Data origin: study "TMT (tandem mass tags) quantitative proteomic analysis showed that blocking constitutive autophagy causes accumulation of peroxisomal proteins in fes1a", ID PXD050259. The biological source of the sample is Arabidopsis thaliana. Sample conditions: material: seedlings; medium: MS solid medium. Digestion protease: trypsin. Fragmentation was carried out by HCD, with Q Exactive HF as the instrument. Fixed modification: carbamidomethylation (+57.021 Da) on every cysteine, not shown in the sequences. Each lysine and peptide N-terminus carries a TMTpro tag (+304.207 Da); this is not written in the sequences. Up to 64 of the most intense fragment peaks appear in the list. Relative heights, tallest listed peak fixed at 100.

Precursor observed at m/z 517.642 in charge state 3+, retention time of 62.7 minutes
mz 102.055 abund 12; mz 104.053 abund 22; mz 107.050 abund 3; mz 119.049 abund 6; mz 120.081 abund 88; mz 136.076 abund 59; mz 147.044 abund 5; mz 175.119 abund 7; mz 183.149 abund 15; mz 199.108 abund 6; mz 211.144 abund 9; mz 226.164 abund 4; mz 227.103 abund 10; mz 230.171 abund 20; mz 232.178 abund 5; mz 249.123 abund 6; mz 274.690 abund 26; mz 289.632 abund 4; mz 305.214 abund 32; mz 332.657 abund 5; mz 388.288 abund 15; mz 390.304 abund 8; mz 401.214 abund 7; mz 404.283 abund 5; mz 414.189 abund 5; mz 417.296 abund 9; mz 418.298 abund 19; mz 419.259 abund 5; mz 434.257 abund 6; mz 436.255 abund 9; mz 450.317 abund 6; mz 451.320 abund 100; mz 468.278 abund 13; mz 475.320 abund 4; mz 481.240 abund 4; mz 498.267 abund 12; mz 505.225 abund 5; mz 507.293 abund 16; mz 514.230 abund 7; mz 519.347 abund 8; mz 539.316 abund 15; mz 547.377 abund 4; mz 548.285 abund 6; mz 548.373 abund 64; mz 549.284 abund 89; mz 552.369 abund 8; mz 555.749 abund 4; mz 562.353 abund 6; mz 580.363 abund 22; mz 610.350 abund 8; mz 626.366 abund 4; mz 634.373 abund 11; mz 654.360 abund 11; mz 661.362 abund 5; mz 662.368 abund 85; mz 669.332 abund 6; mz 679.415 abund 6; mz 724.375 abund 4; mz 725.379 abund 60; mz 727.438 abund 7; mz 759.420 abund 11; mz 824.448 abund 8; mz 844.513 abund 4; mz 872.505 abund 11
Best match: EDIPIMPK (confidence 99%)
Modified residues: only the fixed ones
Elemental formula: C58[13C]14H121N11[15N]4O19S
Calculated monoisotopic mass: 1549.9035 Da
Bonds covered: 7 of 7
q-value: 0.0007
Measured neutral mass: 1549.904 Da
Residues whose order the peaks leave open: none
Identified fragments:
* 102.055 = E immonium
* 104.053 = M immonium
* 183.149 = internal-IP-CO
* 211.144 = internal-IP
* 226.164 = y1++
* 274.690 = y2++
* 305.214 = intact tag
* 434.257 = b1+
* 451.320 = y1+
* 548.373 = y2+
* 549.284 = b2+
* 634.373 = a3+
* 662.368 = b3+
* 679.415 = y3+
* 759.420 = b4+
* 844.513 = a5+
* 872.505 = b5+